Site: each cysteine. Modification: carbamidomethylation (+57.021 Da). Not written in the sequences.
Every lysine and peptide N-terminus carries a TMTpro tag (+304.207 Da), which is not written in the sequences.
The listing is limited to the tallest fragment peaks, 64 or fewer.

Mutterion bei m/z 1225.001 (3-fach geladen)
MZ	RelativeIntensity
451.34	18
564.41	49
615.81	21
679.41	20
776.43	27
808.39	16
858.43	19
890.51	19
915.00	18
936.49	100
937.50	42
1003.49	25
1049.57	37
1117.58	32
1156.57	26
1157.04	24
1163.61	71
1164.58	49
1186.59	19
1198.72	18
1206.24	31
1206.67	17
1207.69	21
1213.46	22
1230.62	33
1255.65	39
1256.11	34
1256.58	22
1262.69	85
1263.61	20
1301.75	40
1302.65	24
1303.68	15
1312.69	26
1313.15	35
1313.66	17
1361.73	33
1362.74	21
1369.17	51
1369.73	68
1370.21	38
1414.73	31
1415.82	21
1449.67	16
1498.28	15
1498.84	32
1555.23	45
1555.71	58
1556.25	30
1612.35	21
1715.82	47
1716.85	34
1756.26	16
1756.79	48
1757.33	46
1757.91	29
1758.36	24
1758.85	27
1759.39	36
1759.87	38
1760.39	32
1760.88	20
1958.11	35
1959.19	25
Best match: TIQENLNLALNSASAIGCHVVNIGAEDLK (99%)
Matched intensity: 65% | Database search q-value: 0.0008 | Neutral mass: 3671.981 Da | Termini: one end was not made by the enzyme | Residues the ladder does not order: T1-E4, N11-A15, G17-C18, G24-A25
What each peak is: 451.34 y1+, 564.41 y2+, 679.41 y3+, 808.39 y4+, 936.49 y6+, 1049.57 y7+, 1163.61 y8+, 1262.69 y9+, 1361.73 y10+, 1498.84 y11+, 1715.82 y13+, 858.43 y13++, 915.00 y14++, 1186.59 y20++, 1449.67 y25++, 776.43 b4+, 890.51 b5+, 1003.49 b6+, 1117.58 b7+, 1230.62 b8+, 615.81 b8++, 1301.75 b9+, 1414.73 b10+, 1958.11 b16+, 1156.57 b19++, 1206.24 b20++, 1255.65 b21++, 1313.15 b22++, 1369.73 b23++, 1498.28 b26++, 1555.71 b27++, 937.50 y6+ isotope, 1164.58 y8+ isotope, 1263.61 y9+ isotope, 1302.65 b9+ isotope, 1362.74 y10+ isotope, 1415.82 b10+ isotope, 1716.85 y13+ isotope, 1959.19 b16+ isotope

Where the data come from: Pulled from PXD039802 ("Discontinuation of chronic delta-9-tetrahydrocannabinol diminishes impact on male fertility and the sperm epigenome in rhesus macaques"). Sample organism: Macaca mulatta. Experimental condition: run type: fraction series; material: seminal fluid; mixed conditions: pre-THC, moderate THC, heavy THC and post-discontinuation samples plus pooled reference. Enzyme: trypsin. Spectra from Orbitrap Fusion. Low-resolution MS/MS; allow 0.5 m/z on fragment masses.